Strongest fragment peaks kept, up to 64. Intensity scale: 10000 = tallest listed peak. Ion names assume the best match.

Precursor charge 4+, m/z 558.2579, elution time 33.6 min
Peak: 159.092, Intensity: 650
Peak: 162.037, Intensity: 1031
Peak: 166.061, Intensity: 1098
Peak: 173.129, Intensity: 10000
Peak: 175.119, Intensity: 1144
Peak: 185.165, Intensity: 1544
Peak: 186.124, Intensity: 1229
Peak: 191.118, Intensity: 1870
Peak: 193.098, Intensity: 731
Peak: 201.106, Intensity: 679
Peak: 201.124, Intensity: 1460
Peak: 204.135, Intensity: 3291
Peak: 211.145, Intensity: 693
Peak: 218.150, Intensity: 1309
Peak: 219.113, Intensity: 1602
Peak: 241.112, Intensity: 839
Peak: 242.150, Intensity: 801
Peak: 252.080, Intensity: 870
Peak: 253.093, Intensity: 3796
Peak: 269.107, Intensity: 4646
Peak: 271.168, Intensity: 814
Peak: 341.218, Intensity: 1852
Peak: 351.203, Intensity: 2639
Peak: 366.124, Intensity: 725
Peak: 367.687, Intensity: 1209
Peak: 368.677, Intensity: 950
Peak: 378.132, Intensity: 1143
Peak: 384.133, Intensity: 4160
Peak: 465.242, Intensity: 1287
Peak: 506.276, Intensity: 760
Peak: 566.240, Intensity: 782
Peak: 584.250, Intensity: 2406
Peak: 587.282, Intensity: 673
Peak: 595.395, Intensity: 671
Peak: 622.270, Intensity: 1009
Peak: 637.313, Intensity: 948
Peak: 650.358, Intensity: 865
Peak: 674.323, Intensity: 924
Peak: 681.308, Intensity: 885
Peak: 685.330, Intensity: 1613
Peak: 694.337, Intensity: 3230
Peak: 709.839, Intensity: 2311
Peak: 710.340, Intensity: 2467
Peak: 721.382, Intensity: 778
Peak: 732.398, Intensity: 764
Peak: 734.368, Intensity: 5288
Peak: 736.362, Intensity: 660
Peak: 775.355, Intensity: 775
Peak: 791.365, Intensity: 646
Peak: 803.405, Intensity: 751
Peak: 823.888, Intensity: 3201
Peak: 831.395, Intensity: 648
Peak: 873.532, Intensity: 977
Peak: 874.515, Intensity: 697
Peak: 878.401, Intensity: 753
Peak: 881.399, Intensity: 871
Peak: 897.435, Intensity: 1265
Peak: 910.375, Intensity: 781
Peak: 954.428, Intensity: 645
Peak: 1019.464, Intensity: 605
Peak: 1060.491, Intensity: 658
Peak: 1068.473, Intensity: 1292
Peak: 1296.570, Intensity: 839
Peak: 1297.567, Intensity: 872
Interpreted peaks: {"173.129": "a2", "186.124": "y2-H2O", "201.124": "b2", "204.135": "y2", "351.203": "y3", "384.133": "int(MHD)", "465.242": "y4", "566.240": "b5-H2O", "584.250": "b5", "587.282": "int(PMAMR)", "674.323": "y11(2+)", "681.308": "b6", "685.330": "y6", "709.839": "y12(2+)", "710.340": "y12(2+)+i", "775.355": "y13(2+)", "823.888": "y14(2+)", "881.399": "y15(2+)", "1060.491": "y9"}
Proposed peptide: SIMHDPMAMRPFMGYNFGK - 0.99
PTMs: none
Molecular formula: C99H148N26O25S4
Calculated monoisotopic mass: 2228.9992 Da
Error: +1.5 ppm
Matched intensity: 43%
Bond coverage: 11 of 18
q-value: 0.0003
Measured neutral mass: 2229.002 Da

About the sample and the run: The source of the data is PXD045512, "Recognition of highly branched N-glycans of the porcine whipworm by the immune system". Sampled organism(s): Trichuris suis. Enzymatic digestion was performed using trypsin. The peptides were measured on Q Exactive.